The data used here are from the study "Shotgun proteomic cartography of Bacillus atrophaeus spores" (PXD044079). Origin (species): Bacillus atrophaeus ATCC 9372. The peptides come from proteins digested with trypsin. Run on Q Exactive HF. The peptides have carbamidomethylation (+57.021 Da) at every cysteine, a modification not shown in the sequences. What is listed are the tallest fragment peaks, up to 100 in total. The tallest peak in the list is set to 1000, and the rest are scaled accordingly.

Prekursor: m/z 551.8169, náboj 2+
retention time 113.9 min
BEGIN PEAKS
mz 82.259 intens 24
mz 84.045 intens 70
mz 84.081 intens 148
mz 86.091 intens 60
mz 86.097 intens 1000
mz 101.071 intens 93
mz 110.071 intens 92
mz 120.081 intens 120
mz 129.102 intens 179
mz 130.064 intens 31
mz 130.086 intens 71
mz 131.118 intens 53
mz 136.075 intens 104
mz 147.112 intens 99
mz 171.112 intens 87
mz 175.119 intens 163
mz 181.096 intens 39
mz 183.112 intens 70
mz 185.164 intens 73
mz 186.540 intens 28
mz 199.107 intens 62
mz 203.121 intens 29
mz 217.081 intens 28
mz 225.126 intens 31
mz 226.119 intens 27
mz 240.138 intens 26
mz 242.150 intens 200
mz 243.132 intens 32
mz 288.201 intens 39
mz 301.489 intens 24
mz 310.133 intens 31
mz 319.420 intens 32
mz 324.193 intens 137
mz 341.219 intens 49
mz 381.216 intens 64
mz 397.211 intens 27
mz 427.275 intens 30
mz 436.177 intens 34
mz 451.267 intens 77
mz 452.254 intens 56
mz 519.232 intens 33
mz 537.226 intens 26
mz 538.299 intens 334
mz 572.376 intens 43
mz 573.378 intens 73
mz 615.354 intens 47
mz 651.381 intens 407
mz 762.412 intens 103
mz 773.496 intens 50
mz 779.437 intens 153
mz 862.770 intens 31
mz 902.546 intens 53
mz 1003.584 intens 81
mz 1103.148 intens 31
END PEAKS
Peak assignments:
y1+: 175.119
y2+: 288.201
y3+: 451.267
y4+: 538.299
y5+: 651.381
y6+: 779.437
b3+: 324.193
b4+: 452.254
y6-NH3+: 762.412
y6-H2O++: 381.216
a1+: 84.045
a2+: 183.112
int(LQ): 242.150
int(VLQ): 341.219
imm. L/I: 86.097
imm. Q: 101.071
imm. Y: 136.075
Likeliest peptide: [Gln->pyro-Glu]-QVLQLSYIR 0.99
Modified residues: cyclisation to pyroglutamate on the N-terminus; Molecular formula: C51H83N13O14; Calculated mass: 1101.6182 Da; Precursor error: +0.9 ppm; Matched intensity: 61%; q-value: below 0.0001; Protein's organism: Bacillus atrophaeus; Precursor neutral mass: 1101.619 Da; Residues whose order the peaks leave open: Q1-L3